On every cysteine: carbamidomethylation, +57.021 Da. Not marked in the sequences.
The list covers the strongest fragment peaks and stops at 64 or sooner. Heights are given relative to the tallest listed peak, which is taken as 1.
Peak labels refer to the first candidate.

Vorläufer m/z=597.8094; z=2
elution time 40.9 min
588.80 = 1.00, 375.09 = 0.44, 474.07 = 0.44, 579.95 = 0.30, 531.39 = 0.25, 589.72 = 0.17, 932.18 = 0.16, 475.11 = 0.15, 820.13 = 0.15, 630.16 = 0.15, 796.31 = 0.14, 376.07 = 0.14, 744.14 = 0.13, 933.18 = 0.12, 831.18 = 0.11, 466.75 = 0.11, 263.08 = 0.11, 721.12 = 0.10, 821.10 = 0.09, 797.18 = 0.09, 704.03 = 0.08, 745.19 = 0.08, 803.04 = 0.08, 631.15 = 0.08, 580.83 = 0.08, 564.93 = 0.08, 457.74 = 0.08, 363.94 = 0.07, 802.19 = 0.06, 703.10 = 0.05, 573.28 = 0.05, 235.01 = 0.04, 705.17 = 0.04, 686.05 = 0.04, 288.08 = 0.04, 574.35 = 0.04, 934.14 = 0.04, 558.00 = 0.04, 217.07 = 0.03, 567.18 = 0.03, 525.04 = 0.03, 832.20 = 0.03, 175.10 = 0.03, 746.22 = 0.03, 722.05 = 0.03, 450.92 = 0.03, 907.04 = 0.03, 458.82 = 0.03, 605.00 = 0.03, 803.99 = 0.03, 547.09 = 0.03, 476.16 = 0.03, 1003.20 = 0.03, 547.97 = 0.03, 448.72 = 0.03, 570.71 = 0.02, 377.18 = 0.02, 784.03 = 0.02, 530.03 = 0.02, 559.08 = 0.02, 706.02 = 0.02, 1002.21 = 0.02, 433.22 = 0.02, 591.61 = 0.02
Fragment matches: {"175.10": "y1", "235.01": "a2", "263.08": "b2", "288.08": "y2", "363.94": "b3", "375.09": "y3", "376.07": "y3 isotope", "450.92": "b4", "466.75": "y9++", "474.07": "y4", "475.11": "y4 isotope", "547.09": "b5-H2O", "564.93": "b5", "573.28": "y5", "588.80": "parent-H2O++", "605.00": "b6-NH3", "630.16": "y6", "703.10": "b7-H2O", "704.03": "b7-NH3", "705.17": "b7-NH3 isotope", "721.12": "b7", "722.05": "b7 isotope", "744.14": "y7", "802.19": "b8-H2O", "803.04": "b8-NH3", "803.99": "b8-NH3 isotope", "820.13": "b8", "821.10": "b8 isotope", "831.18": "y8", "832.20": "y8 isotope", "932.18": "y9", "933.18": "y9 isotope", "1002.21": "b10-H2O", "1003.20": "b10-NH3"}
First choice: FDTSNGVVSIR, 99%
PTMs: none
Elemental formula: C51H83N15O18
Calculated monoisotopic mass: 1193.6041 Da
Backbone bonds with an ion: 9 of 10

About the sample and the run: The protease used was trypsin. Ion dissociation was performed by CID. Fragment tolerance: 0.5 m/z.